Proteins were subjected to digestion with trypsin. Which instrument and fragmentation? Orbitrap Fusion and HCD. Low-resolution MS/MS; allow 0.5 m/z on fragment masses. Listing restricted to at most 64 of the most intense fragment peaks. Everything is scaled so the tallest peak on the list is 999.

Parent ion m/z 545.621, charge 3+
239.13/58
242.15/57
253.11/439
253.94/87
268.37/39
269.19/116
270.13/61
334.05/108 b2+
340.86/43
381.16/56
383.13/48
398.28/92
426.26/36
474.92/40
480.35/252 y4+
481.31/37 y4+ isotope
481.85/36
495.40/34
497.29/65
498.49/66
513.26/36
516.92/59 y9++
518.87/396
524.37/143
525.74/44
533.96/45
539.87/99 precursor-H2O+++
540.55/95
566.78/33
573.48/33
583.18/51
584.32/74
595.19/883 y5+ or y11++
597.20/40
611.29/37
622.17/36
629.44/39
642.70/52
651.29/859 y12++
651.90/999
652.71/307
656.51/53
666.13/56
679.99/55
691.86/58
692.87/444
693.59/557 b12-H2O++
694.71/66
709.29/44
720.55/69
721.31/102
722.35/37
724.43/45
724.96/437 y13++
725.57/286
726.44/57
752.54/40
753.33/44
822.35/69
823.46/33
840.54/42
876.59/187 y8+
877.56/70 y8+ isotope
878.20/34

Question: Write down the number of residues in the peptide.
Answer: It contains 14 residues.

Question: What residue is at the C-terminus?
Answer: Arginine, i.e. R.

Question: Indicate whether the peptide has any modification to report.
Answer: Yes - oxidation on M2.

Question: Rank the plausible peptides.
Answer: WM[Oxidation]IGVRPIADTFGR
How sure: 98%

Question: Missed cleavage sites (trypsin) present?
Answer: None.

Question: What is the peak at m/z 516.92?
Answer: m/z 516.92 is identified as y9++, representing the last 9 residues (RPIADTFGR), charge 2+.

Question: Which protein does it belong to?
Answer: Magnesium-chelatase subunit ChlH, chloroplastic (CHLH, Q9FNB0), residues 1050 to 1063 (not unique: other genes encoding it, 1).